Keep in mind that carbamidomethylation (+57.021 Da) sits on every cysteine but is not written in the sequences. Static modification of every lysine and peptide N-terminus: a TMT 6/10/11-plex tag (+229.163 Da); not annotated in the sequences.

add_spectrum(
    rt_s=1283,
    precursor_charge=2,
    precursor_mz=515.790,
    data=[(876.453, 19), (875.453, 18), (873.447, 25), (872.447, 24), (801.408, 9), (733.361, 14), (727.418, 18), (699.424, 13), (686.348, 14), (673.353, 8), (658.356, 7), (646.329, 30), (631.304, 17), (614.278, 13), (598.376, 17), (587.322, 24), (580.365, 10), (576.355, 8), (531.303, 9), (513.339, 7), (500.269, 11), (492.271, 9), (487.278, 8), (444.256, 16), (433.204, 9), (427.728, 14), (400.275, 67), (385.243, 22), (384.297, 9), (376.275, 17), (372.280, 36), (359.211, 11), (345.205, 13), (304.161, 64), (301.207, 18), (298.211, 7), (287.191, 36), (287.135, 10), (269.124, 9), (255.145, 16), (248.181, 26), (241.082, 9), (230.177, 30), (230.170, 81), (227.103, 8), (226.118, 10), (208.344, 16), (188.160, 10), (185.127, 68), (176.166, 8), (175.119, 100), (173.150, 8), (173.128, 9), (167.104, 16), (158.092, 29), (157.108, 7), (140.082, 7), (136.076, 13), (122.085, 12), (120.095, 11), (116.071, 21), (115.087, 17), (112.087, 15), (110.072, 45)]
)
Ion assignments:
112.087	imm(R-NH3)
157.108	y1-H2O
158.092	y1-NH3
175.119	y1
230.170	cleaved tag
287.135	y2-NH3
287.191	b1
304.161	y2
372.280	a2
400.275	b2
433.204	y3
580.365	b4-H2O
598.376	b4
614.278	y5-NH3
631.304	y5
699.424	a5
727.418	b5
Call: GLPTEER (0.99)
Molecular formula: C41[13C]4H76N11[15N]O15
Theoretical neutral mass: 1029.5658 Da
Intensity explained: 42%
Source protein: PDZ domain-containing protein 8 (PDZD8, Q8NEN9)
Location: 1026-1032
Species: Homo sapiens
Observed mass: 1029.565 Da

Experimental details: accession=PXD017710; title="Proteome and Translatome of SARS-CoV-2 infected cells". The sample material stems from Homo sapiens. The sample: run type: fraction series; material: cells; fraction: 1. The sample was digested using trypsin. The instrument was Q Exactive HF, and the fragmentation method was HCD.